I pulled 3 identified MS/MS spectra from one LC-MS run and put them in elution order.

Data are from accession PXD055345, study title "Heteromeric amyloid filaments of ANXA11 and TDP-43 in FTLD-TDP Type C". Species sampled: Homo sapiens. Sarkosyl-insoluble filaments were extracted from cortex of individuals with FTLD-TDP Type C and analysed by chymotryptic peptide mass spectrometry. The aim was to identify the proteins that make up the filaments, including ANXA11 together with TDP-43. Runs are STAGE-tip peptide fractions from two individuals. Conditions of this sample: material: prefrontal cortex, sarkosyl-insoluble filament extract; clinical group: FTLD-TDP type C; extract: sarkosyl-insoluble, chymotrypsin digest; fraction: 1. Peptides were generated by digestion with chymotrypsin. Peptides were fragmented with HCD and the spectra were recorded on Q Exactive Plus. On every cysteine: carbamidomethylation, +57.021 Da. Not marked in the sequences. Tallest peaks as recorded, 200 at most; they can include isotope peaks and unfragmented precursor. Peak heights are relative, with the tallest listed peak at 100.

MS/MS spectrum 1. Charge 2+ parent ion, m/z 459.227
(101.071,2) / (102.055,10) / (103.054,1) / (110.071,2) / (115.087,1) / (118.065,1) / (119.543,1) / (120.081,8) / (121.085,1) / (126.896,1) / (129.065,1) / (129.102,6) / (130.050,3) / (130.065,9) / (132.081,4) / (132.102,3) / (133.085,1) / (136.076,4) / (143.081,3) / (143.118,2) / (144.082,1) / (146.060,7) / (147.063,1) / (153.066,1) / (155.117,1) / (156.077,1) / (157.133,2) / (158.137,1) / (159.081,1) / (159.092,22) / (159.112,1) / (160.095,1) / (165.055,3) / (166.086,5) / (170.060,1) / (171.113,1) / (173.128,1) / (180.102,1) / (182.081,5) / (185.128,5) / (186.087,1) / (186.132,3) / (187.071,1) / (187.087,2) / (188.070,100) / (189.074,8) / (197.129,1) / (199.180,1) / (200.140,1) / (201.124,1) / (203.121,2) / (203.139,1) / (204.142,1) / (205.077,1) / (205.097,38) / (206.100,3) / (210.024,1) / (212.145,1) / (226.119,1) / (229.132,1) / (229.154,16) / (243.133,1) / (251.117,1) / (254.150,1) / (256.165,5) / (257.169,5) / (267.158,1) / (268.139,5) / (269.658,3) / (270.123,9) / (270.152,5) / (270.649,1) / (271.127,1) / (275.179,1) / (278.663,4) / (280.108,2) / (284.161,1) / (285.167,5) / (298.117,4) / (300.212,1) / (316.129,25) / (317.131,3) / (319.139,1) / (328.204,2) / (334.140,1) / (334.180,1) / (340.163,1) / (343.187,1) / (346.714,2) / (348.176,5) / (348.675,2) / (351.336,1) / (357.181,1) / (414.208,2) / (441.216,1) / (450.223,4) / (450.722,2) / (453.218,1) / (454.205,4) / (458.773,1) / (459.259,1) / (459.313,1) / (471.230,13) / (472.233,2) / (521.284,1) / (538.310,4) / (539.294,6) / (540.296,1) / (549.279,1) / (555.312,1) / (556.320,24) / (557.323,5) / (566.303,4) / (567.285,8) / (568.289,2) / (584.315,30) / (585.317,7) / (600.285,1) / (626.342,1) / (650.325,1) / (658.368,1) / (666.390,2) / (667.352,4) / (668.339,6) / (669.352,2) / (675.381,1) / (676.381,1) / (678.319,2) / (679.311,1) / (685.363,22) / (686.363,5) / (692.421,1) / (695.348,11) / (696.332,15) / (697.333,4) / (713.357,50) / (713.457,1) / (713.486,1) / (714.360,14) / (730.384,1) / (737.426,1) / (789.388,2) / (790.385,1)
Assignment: QREGIEW
Match probability: 0.99
Other possibilities: n/a
Molecular formula: C40H60N12O13 | Calculated monoisotopic mass: 916.4403 Da | Matched intensity: 54% | Precursor neutral mass: 916.439 Da
Ions assigned:
y1: 205.097
y2: 334.140
y6: 789.388
b2: 285.167
b3: 414.208
b4: 471.230
b5: 584.315
b6: 713.357
b6++: 357.181
y1-H2O: 187.087
y2-H2O: 316.129
b2-H2O: 267.158
b2-NH3: 268.139
b4-H2O: 453.218
b4-NH3: 454.205
b5-H2O: 566.303
b5-NH3: 567.285
b6-H2O: 695.348
b6-NH3: 696.332
b6-H2O++: 348.176
a1: 101.071
a2: 257.169
a5: 556.320
a6: 685.363
parent-H2O++: 450.223
int(GI-CO): 143.118
int(GI): 171.113
int(EG): 187.071
int(IE): 243.133
imm E: 102.055
imm W: 159.092
imm W iso1: 160.095
y1 iso1: 206.100
y2-H2O iso1: 317.131
b6-H2O++ iso1: 348.675
parent-H2O++ iso1: 450.722
b4 iso1: 472.233
a5 iso1: 557.323
b5-NH3 iso1: 568.289
b5 iso1: 585.317
a6 iso1: 686.363
b6-NH3 iso1: 697.333
b6 iso1: 714.360
y6 iso1: 790.385

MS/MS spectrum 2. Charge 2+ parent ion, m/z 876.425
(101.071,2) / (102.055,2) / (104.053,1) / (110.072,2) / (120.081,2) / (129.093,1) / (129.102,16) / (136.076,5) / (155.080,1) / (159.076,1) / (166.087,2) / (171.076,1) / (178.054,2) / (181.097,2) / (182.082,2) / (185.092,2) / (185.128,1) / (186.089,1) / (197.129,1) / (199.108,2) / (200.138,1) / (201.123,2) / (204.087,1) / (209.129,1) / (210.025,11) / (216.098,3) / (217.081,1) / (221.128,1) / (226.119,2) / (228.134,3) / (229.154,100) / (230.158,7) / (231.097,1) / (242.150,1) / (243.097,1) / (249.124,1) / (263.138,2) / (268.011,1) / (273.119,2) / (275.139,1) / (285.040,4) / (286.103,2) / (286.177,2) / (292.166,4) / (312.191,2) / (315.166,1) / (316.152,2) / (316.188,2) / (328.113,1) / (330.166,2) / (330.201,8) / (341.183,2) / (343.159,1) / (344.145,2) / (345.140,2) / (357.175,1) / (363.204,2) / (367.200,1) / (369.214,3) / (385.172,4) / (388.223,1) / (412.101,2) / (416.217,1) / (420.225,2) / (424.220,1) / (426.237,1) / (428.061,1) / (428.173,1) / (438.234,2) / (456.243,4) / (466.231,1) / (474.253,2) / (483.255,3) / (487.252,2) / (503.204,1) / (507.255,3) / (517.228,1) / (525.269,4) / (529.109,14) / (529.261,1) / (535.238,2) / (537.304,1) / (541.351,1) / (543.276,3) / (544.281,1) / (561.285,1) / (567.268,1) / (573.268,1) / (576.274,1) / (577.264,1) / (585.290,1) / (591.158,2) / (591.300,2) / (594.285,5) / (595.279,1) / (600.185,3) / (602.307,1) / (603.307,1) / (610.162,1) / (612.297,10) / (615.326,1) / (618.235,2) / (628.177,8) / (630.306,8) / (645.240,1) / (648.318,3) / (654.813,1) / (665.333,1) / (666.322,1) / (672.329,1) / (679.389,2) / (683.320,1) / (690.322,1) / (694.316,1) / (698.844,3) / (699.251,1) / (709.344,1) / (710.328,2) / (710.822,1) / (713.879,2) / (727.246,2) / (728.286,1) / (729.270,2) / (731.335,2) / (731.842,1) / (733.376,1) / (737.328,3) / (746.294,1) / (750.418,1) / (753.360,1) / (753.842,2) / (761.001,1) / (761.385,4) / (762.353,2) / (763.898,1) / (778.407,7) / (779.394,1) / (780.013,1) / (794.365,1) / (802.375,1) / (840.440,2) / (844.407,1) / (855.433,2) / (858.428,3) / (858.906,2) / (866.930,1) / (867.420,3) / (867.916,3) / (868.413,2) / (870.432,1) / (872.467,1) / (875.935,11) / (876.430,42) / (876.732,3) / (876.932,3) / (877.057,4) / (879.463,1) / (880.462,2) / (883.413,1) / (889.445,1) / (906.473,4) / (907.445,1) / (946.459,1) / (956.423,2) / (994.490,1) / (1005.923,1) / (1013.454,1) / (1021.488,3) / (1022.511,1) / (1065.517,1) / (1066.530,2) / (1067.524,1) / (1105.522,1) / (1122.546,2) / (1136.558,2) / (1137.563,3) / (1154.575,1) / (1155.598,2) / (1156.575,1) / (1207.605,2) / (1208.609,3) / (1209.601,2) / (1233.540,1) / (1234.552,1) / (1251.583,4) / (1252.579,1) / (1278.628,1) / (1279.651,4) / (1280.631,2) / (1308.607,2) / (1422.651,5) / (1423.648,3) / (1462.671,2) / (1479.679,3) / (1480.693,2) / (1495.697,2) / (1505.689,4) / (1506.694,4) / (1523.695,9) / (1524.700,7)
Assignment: YKASTNIQDTEGNTPL
Match probability: 0.99
Other possibilities: n/a
Molecular formula: C74H118N20O29 | Calculated monoisotopic mass: 1750.8374 Da | Matched intensity: 51% | Precursor neutral mass: 1750.835 Da
Ions assigned:
y2: 229.154
y3: 330.201
y6: 630.306
b2: 292.166
b3: 363.204
b6: 665.333
b7: 778.407
b8: 906.473
b9: 1021.488
b10: 1122.546
b11: 1251.583
b12: 1308.607
b12++: 654.813
b13: 1422.651
b14: 1523.695
b14++: 762.353
y3-H2O: 312.191
y4-H2O: 426.237
y5-H2O: 483.255
y6-H2O: 612.297
y9-H2O: 956.423
b2-NH3: 275.139
b7-NH3: 761.385
b8-NH3: 889.445
b10-NH3: 1105.522
b11-NH3: 1234.552
b14-H2O: 1505.689
b14-NH3++: 753.842
b15-NH3++: 802.375
a7: 750.418
a14: 1495.697
parent-H2O++: 867.420
parent++: 876.430
int(AS): 159.076
int(TP-H2O): 181.097
int(TP): 199.108
int(KA): 200.138
int(TN): 216.098
int(DT): 217.081
int(NI): 228.134
int(TE): 231.097
int(IQ): 242.150
int(GNT): 273.119
int(QDT): 345.140
int(IQD): 357.175
int(STNI): 416.217
imm Q: 101.071
imm E: 102.055
imm Y: 136.076
y2 iso1: 230.158
parent-H2O++ iso1: 867.916
parent-H2O++ iso2: 868.413
parent++ iso1: 876.932
b11 iso1: 1252.579
b13 iso1: 1423.648
b14-H2O iso1: 1506.694
b14 iso1: 1524.700

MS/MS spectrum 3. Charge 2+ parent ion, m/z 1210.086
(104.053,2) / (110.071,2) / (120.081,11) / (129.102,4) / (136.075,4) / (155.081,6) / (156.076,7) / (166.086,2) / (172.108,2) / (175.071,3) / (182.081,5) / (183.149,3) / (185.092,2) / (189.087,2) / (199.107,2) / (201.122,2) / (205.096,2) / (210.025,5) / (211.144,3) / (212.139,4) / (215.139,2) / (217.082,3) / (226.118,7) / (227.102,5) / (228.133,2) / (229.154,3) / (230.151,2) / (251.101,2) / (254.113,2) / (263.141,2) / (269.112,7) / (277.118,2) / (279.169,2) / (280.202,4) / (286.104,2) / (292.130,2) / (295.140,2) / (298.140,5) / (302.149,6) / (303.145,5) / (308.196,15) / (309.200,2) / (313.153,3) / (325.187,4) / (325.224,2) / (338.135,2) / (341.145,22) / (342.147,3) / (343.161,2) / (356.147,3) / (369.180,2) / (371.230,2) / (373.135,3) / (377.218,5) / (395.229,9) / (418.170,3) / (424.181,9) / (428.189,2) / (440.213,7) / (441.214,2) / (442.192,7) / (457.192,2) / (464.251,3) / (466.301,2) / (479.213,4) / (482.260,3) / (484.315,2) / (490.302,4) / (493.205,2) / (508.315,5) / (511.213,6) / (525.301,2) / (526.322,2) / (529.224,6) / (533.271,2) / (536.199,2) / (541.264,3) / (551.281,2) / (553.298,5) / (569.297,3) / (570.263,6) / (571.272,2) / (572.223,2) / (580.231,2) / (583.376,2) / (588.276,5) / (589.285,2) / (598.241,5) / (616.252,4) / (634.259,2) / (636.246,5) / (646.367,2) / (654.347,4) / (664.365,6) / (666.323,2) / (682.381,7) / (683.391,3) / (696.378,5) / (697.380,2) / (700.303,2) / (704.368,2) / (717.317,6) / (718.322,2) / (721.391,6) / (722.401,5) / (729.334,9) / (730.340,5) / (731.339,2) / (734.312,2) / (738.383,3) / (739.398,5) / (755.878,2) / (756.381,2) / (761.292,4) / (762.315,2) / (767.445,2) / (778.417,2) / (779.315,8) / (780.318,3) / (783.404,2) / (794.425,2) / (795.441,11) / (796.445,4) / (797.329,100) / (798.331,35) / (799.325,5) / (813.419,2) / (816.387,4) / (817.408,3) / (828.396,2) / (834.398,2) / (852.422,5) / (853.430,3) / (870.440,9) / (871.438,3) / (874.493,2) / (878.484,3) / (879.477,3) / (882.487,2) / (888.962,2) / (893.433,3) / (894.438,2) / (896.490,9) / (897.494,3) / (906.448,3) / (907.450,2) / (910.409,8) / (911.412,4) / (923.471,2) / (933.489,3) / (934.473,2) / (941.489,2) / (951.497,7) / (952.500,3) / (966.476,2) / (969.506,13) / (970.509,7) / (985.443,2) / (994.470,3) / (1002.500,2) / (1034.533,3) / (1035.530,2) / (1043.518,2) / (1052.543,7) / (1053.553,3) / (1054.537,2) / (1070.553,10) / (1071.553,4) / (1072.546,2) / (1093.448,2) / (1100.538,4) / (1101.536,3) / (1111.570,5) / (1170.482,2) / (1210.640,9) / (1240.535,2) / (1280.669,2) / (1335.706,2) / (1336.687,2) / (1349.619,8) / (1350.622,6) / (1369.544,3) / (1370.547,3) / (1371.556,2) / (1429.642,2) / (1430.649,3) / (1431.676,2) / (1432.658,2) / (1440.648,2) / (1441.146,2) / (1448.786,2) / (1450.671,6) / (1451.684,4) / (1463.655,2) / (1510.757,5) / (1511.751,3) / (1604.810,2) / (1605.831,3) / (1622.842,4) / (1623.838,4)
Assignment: SSPPLSLGMVTPINDLPGADTSSY
Match probability: 0.99
Other possibilities: n/a
Molecular formula: C105H167N25O38S | Calculated monoisotopic mass: 2418.1625 Da | Matched intensity: 53% | Precursor neutral mass: 2418.157 Da
Ions assigned:
y1: 182.081
y2: 269.112
y3: 356.147
y4: 457.192
y5: 572.223
y8: 797.329
y9: 910.409
y13: 1349.619
y14: 1450.671
b2: 175.071
b4: 369.180
b5: 482.260
b6: 569.297
b7: 682.381
b8: 739.398
b9: 870.440
b10: 969.506
b11: 1070.553
b16: 1622.842
y2-H2O: 251.101
y3-H2O: 338.135
y8-H2O: 779.315
y14-H2O: 1432.658
b3-H2O: 254.113
b5-H2O: 464.251
b6-H2O: 551.281
b7-H2O: 664.365
b8-H2O: 721.391
b9-H2O: 852.422
b10-H2O: 951.497
b11-H2O: 1052.543
b16-NH3: 1605.831
int(PG): 155.081
int(PL-CO): 183.149
int(SP): 185.092
int(TS): 189.087
int(TP): 199.107
int(LS): 201.122
int(PL): 211.144
int(DT): 217.082
int(PGA): 226.118
int(IN): 228.133
int(PPL): 308.196
int(PIN): 325.187
int(PGAD): 341.145
int(IND): 343.161
int(LSLG): 371.230
int(SPPL): 395.229
int(PIND): 440.213
int(PGADT): 442.192
int(PPLSL): 508.315
int(PGADTS): 529.224
int(PINDL): 553.298
imm M: 104.053
imm Y: 136.075
int(PPL) iso1: 309.200
int(PGAD) iso1: 342.147
int(PIND) iso1: 441.214
y8-H2O iso1: 780.318
y8 iso1: 798.331
b9-H2O iso1: 853.430
b9 iso1: 871.438
y9 iso1: 911.412
b10-H2O iso1: 952.500
b10 iso1: 970.509
b11-H2O iso1: 1053.553
b11 iso1: 1071.553
y13 iso1: 1350.622
y14 iso1: 1451.684
b16 iso1: 1623.838